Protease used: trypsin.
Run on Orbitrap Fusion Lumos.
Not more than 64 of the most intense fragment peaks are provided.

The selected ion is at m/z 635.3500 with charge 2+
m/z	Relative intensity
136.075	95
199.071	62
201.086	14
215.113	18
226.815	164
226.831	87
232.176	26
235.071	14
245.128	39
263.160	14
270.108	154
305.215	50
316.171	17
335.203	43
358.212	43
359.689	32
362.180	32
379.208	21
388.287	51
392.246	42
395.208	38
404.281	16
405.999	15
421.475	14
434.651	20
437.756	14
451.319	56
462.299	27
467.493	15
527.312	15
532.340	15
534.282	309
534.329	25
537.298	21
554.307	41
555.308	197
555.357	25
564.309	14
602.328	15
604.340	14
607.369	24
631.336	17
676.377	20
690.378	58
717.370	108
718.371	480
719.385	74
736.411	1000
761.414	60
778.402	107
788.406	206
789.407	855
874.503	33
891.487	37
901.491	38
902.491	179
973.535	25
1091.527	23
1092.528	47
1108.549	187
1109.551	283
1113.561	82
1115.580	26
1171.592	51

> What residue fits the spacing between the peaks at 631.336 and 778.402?
For a gap of 147.066, the match is phenylalanine (F), with residue mass 147.068.

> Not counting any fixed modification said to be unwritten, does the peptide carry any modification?
Modified: yes (a TMTpro tag on the N-terminus).

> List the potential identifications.
(tmtpro)-GGDPFIFGR
Confidence: good

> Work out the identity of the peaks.
y3 = 379.208, y6 = 736.411, b3 = 534.282, b4 = 631.336, b5 = 778.402, b6 = 891.487, y2-NH3 = 215.113, y3-NH3 = 362.180, y6-NH3 = 719.385, int. GDP = 270.108, int. PFI = 358.212, intact tag = 305.215

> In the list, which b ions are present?
b3, b4, b5 and b6.

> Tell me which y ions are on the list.
y3 and y6.